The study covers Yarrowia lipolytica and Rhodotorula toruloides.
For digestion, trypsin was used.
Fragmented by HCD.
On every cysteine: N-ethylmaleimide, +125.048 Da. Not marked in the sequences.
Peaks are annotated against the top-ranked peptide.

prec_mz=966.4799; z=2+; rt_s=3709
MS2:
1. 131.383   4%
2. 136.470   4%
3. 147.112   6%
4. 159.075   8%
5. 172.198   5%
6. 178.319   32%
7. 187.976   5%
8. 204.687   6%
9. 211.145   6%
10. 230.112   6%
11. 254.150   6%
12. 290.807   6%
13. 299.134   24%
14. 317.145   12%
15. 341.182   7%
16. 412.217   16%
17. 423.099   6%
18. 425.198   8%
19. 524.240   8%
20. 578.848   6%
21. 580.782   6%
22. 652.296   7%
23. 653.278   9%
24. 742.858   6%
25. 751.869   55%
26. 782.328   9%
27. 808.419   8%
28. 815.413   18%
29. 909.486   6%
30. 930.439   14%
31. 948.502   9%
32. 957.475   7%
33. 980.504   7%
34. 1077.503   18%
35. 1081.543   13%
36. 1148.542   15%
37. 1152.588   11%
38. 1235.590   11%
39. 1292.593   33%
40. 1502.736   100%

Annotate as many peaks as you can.
- y7+, 815.413
- y8+, 930.439
- y9+, 1077.503
- y10+, 1148.542
- y11+, 1235.590
- y12+, 1292.593
- y14+, 1502.736
- y14++, 751.869
- y15++, 808.419
- b2+, 159.075
- b3+, 230.112
- b4+, 317.145
- y14-H2O++, 742.858
- b4-H2O+, 299.134
- b5-H2O+, 412.217
- p-H2O++, 957.475
- int(LP), 211.145

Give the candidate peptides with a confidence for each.
SAASLPLGSAFDAGQQQQR
Estimated probability: 99%
Lower-ranked matches: none close